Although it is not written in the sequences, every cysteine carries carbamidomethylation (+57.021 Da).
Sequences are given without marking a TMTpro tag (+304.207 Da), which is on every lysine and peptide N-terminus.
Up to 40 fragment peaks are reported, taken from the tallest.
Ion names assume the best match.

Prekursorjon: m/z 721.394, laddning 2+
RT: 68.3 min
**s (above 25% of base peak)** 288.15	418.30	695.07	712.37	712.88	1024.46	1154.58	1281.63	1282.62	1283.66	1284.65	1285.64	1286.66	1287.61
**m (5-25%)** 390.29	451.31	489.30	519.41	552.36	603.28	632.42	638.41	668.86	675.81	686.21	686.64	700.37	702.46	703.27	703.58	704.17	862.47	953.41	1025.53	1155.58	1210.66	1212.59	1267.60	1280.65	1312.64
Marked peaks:
mz,ion
288.15,y2
953.41,y7
1024.46,y8
418.30,b1
489.30,b2
603.28,b3
702.46,b4
862.47,b5
1025.53,b6
1154.58,b7
1267.60,b8
390.29,a1
712.37,precursor-H2O++
703.27,b4 iso1
1155.58,b7 iso1
Putative peptide: LANVCYEIR (99%)
Molecular formula: C57[13C]7H105N15[15N]2O18S; Matched intensity: 39%; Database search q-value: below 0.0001; Observed mass: 1440.773 Da

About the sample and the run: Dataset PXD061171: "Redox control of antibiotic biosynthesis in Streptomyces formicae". Biological source: Streptomyces formicae. Recorded for this sample: material: whole-cell biomass; medium: SFM agar; time: 5 days growth. Digestion enzyme: trypsin. The peptide ions were fragmented by CID; the mass spectrometer was Orbitrap Eclipse. Fragment tolerance: 0.5 m/z.